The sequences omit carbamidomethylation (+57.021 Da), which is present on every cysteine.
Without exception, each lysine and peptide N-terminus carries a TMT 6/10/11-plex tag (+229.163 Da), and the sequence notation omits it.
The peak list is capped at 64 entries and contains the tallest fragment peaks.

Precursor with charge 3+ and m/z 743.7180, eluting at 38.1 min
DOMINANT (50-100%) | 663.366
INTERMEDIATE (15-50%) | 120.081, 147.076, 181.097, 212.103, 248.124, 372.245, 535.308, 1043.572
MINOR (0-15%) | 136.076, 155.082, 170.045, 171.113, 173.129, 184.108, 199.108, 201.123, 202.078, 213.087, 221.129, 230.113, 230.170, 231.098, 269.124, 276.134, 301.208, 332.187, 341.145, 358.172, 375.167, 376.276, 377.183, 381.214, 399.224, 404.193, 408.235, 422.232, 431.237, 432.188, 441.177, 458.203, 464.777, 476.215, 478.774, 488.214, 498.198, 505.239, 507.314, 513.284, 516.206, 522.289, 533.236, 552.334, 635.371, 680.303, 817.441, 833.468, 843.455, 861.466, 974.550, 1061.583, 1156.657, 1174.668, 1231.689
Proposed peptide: AAYQPTLSIGPNYTFQTQ
Match confidence: 0.99
Molecular formula: C99[13C]4H154N23[15N]O31
Calculated monoisotopic mass: 2228.1316 Da
Precursor mass error: +0.2 ppm
Share of listed intensity explained: 79%
Backbone bonds with an ion: 11 of 17
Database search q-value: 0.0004
Cleavage: one end was not made by the enzyme
Order not shown by the fragments: P5-T6, P11-Q16
Fragment annotation: 663.366: b4; 535.308: b3; 147.076: y1; 248.124: y2; 372.245: b2; 1043.572: b8-H2O; 212.103: int(PN); 120.081: immonium F; 181.097: int(PT-H2O); 136.076: immonium Y; 861.466: b6; 843.455: b6-H2O; 1061.583: b8; 635.371: a4; 171.113: int(IG); 230.170: cleaved tag; 199.108: int(PT); 974.550: b7; 230.113: y2-H2O; 375.167: int(PNY); 358.172: y3-H2O; 269.124: int(GPN); 1156.657: b9-H2O; 231.098: y2-NH3; 276.134: int(FQ); 301.208: b1; 432.188: int(GPNY); 1231.689: b10; 476.215: int(PNYT); 155.082: int(GP); 184.108: int(PN-CO); 1174.668: b9; 507.314: a3; 173.129: int(LS-CO); 201.123: int(LS); 377.183: int(TFQ); 505.239: y4-H2O; 399.224: int(PTLS); 833.468: a6

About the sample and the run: Sample organism: Chryseobacterium sp. P567. The sample: strain: WX1; material: cells; time: 24 h; medium: doxycycline degradation medium. The digest was prepared with trypsin. The spectra come from Orbitrap Exploris 480, and fragmentation was by HCD.